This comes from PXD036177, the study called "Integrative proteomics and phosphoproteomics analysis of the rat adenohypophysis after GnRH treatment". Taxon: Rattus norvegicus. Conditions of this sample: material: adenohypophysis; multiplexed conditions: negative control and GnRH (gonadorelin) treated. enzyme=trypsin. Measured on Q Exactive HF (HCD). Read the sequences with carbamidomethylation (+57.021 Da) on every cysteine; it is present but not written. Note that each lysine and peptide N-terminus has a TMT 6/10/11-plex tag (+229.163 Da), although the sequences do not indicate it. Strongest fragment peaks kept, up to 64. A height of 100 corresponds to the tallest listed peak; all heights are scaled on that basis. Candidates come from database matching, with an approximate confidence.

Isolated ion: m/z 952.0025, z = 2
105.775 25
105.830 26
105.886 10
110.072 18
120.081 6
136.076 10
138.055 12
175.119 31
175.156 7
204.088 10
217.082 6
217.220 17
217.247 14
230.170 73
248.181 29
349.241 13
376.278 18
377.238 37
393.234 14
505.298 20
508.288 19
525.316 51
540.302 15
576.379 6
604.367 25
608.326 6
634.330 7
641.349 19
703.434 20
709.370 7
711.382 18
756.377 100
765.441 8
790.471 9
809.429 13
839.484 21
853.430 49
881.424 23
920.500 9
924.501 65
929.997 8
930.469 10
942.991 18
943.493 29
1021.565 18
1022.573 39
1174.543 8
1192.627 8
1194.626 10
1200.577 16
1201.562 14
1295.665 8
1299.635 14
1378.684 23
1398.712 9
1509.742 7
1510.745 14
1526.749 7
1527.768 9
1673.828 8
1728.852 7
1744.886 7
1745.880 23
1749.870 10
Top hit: FQVVSCIEGEPGPVR
Probability correct: 0.99
Close rivals: -
Molecular formula: C81[13C]4H136N21[15N]O25S
Order taken from the database: C6-E8, G9-E10, P11-V14
Peak assignments:
| m/z | ion |
|---|---|
| 120.081 | imm. F |
| 175.119 | y_1+ |
| 230.170 | cleaved tag |
| 349.241 | a_1+ |
| 377.238 | b_1+ |
| 505.298 | b_2+ |
| 508.288 | y_5-NH3+ |
| 525.316 | y_5+ |
| 576.379 | a_3+ |
| 604.367 | b_3+ |
| 703.434 | b_4+ |
| 711.382 | y_7+ |
| 790.471 | b_5+ |
| 942.991 | precursor-H2O++ |
| 943.493 | precursor-NH3++ |
| 1192.627 | b_8+ |
| 1200.577 | y_11+ |
| 1299.635 | y_12+ |
| 1378.684 | b_10+ |
| 1398.712 | y_13+ |
| 1509.742 | y_14-NH3+ |
| 1526.749 | y_14+ |